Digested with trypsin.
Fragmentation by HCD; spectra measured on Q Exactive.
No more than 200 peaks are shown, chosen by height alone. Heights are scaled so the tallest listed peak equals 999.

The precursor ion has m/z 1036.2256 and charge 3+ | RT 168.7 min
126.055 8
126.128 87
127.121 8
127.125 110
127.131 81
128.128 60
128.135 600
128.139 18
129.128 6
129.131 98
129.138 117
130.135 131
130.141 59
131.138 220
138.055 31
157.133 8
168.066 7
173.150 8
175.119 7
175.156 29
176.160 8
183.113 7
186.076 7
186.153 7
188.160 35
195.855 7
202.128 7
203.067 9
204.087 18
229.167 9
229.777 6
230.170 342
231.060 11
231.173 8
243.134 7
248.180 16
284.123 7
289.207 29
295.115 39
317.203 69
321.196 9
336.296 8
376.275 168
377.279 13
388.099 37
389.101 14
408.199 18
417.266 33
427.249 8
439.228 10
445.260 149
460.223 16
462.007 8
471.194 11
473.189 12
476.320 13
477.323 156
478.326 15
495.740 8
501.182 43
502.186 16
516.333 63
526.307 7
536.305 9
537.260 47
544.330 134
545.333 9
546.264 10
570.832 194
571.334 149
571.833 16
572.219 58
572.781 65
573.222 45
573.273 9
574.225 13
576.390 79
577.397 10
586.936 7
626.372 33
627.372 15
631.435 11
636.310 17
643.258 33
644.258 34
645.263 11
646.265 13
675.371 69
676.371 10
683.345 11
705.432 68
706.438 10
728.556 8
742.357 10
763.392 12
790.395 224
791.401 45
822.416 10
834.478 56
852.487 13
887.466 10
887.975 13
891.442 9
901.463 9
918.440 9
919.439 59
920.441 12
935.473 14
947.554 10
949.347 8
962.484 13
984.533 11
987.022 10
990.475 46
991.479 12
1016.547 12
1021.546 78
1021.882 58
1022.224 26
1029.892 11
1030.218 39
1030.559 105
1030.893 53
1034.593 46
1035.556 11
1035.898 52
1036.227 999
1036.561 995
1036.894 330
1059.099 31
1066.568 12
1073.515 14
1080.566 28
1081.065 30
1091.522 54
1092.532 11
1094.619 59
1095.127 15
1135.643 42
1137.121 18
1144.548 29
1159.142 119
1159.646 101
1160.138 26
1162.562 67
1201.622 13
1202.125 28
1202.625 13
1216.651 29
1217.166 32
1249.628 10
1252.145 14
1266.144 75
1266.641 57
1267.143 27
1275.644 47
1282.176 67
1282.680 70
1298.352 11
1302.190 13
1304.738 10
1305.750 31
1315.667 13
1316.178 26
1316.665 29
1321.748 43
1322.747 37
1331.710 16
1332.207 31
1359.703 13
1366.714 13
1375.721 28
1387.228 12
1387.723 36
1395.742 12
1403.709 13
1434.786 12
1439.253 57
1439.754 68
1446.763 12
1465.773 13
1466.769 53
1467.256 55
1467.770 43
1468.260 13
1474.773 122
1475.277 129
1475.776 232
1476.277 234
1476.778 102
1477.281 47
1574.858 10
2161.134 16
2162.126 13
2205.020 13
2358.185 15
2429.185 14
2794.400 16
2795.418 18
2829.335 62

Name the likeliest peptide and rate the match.
- (tmt)-SQVMDEATALQLREGLTSIEEVTK(tmt)	99%

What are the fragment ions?
ion	m/z
reporter	126.128
reporter	127.121
reporter	127.125
reporter	127.131
reporter	128.128
reporter	128.135
reporter	128.139
reporter	129.128
reporter	129.131
reporter	129.138
reporter	130.135
reporter	130.141
reporter	131.138
intact tag	230.170
intact tag+i	231.173
internal IE	243.134
a1	289.207
b1	317.203
y1	376.275
y1+i	377.279
a2	417.266
b2-18	427.249
b2	445.260
y2	477.323
y2+i	478.326
a3	516.333
b3	544.330
b3+i	545.333
y3	576.390
y3+i	577.397
b4	675.371
b4+i	676.371
y4	705.432
y4+i	706.438
b5	790.395
b5+i	791.401
y5	834.478
y13^2	852.487
a6	891.442
b14^2	901.463
b6	919.439
b6+i	920.441
y6	947.554
a7	962.484
b7	990.475
b7+i	991.479
p-18^3	1030.218
p-17^3	1030.559
p-17^3+i	1030.893
y7	1034.593
p^3	1036.227
p^3+i	1036.561
p^3+2i	1036.894
y17^2	1059.099
b8-18	1073.515
b18^2	1080.566
b18^2+i	1081.065
b8	1091.522
b8+i	1092.532
y18^2	1094.619
y18^2+i	1095.127
y8	1135.643
b9-18	1144.548
y19^2	1159.142
y19^2+i	1159.646
y19^2+2i	1160.138
b9	1162.562
b20^2	1201.622
b20^2+i	1202.125
b20^2+2i	1202.625
y20^2	1216.651
b21^2	1266.144
b21^2+i	1266.641
b21^2+2i	1267.143
b10	1275.644
y21^2	1282.176
y21^2+i	1282.680
y10	1305.750
b22^2	1315.667
b22^2+i	1316.178
y22^2	1331.710
y22^2+i	1332.207
y23-17^2	1387.228
y23-17^2+i	1387.723
y23^2	1395.742
b11	1403.709
y11	1434.786